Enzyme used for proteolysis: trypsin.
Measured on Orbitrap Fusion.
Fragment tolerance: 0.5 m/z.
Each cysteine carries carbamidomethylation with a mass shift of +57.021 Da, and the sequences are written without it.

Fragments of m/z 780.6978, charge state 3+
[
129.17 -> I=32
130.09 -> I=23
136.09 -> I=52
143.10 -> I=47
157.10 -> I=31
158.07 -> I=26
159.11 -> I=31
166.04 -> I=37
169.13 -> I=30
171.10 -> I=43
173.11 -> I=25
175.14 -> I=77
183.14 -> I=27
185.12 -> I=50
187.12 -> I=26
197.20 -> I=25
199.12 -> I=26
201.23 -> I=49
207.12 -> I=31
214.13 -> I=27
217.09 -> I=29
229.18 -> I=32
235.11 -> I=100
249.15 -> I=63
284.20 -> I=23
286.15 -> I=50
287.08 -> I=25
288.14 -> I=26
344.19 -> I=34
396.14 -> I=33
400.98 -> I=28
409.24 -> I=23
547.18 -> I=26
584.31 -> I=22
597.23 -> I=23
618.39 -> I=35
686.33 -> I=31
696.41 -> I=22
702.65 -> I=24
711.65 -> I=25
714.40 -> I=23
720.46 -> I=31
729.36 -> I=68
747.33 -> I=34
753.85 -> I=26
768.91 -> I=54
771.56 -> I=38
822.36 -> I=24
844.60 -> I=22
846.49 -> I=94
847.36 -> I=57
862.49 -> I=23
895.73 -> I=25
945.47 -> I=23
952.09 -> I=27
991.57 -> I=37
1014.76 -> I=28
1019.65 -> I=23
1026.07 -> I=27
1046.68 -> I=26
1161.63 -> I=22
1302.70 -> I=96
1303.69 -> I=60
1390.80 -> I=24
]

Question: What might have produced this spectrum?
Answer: {"TM[Oxidation]M[Oxidation]PVPDPHPDVFDTGWPLR": "99%"}

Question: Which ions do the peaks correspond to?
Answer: 1302.70 y11, 175.14 y1, 729.36 y6, 249.15 b2, 1303.69 y11 13C, 768.91 y13^2+, 286.15 y4^2+, 991.57 y8, 747.33 y19^3+, 396.14 b3, 720.46 y12^2+, 159.11 imm W, 157.10 y1-H2O, 288.14 y2, 1046.68 y18^2+, 844.60 y7

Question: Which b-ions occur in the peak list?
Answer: b2 and b3.

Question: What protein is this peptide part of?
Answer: Acyl-ACP thioesterase superfamily protein (MSMEG_0909, A0QQX4), residues 24 to 43 (not unique: other genes encoding it, 1).